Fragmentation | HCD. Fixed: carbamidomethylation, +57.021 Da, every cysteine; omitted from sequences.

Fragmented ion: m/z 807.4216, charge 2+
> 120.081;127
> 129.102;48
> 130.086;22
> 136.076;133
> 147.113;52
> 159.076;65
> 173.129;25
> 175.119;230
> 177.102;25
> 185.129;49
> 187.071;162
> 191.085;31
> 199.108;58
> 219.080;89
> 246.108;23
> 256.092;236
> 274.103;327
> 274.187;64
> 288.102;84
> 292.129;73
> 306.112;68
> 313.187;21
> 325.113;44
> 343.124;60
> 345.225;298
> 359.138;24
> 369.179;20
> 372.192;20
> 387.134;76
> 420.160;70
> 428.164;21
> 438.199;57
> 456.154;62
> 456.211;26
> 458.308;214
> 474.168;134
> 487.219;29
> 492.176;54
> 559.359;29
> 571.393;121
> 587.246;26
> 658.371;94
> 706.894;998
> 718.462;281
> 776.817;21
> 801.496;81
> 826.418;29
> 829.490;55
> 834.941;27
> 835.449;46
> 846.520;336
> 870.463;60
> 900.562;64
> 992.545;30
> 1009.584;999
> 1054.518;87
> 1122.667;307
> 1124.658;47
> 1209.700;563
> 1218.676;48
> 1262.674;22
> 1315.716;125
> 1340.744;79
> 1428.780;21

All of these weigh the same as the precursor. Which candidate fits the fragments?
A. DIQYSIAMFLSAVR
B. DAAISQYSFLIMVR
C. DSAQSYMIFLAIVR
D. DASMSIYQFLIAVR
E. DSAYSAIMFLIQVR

D, which is DASMSIYQFLIAVR. The counts of b and y ions that match are 3 for A, 3 for B, 7 for C, 14 for D and 4 for E.

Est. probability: 0.99
Fragment ions: 1009.584 y8, 1209.700 y10, 846.520 y7, 274.103 b3, 1122.667 y9, 345.225 y3, 718.462 y6, 256.092 b3-H2O, 175.119 y1, 458.308 y4, 187.071 b2, 474.168 b5-H2O, 136.076 imm(Y), 120.081 imm(F), 571.393 y5, 219.080 internal SM, 288.102 internal SMS-H2O, 1340.744 y11, 387.134 b4-H2O, 292.129 internal YQ, 306.112 internal SMS, 159.076 a2, 274.187 y2, 829.490 y7-NH3, 492.176 b5, 185.129 internal IA, 191.085 internal SM-CO, 587.246 b6-H2O, 246.108 a3